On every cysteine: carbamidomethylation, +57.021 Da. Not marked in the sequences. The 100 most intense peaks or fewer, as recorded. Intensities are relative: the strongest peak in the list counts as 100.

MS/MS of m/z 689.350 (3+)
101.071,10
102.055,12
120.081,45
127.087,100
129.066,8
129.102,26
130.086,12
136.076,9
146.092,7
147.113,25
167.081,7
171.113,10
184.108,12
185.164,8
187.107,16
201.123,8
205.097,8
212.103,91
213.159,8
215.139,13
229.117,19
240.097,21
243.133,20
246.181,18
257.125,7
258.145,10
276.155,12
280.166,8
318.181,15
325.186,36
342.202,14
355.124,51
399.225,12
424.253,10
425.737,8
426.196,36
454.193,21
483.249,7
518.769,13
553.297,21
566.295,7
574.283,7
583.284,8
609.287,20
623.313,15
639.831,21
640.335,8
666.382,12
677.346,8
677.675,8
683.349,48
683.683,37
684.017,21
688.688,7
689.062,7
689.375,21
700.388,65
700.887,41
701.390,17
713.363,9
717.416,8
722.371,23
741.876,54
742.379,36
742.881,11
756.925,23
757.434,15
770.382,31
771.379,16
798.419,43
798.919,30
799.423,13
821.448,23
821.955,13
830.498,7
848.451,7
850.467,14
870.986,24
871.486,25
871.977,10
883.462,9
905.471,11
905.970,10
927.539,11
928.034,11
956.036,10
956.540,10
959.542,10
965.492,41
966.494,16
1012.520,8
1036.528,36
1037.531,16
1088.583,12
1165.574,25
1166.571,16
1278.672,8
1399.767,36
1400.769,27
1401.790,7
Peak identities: 147.113 y(1) +K | 276.155 y(2) +E | 609.287 y(5) +GFE | 722.371 y(6) +I | 850.467 y(7) +K | 425.737 y(7)++ | 965.492 y(8) +N[+0.9840] | 483.249 y(8)++ | 1036.528 y(9) +A | 518.769 y(9)++ | 1165.574 y(10) +E | 583.284 y(10)++ | 639.831 y(11)++ +L | 713.363 y(12)++ +F | 741.876 y(13)++ +G | 798.419 y(14)++ +L | 905.471 y(16)++ +DV | 257.125 b(2) +QQ | 129.102 y(1)-H2O | 130.086 y(1)-NH3 | 258.145 y(2)-H2O | 574.283 y(10)-H2O++ | 240.097 b(2)-NH3 | 355.124 b(3)-NH3 | 454.193 b(4)-NH3 | 566.295 b(5)-H2O | 623.313 b(6)-H2O | 770.382 b(7)-H2O | 883.462 b(8)-H2O | 101.071 a(1) | 683.349 prec-H2O+++ | 171.113 internal LG | 185.164 internal VL-CO | 205.097 internal GF | 213.159 internal VL | 215.139 internal LE-CO | 243.133 internal LE | 318.181 internal LGF | 102.055 E immonium | 120.081 F immonium | 640.335 y(11)++ 13C | 683.683 prec-H2O+++ 13C | 684.017 prec-H2O+++ 13C2 | 742.379 y(13)++ 13C | 742.881 y(13)++ 13C2 | 771.379 b(7)-H2O 13C | 798.919 y(14)++ 13C | 799.423 y(14)++ 13C2 | 905.970 y(16)++ 13C | 966.494 y(8) 13C | 1037.531 y(9) 13C | 1166.571 y(10) 13C
Candidate: QQDVLGFLEAN[+0.9840]KIGFEEK
Confidence: high
Modified residues: deamidation on N11
Bond coverage: 13 of 17
Neutral mass: 2065.028 Da

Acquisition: Species sampled: Homo sapiens. Protein digestion was performed with trypsin. Fragmentation type: HCD.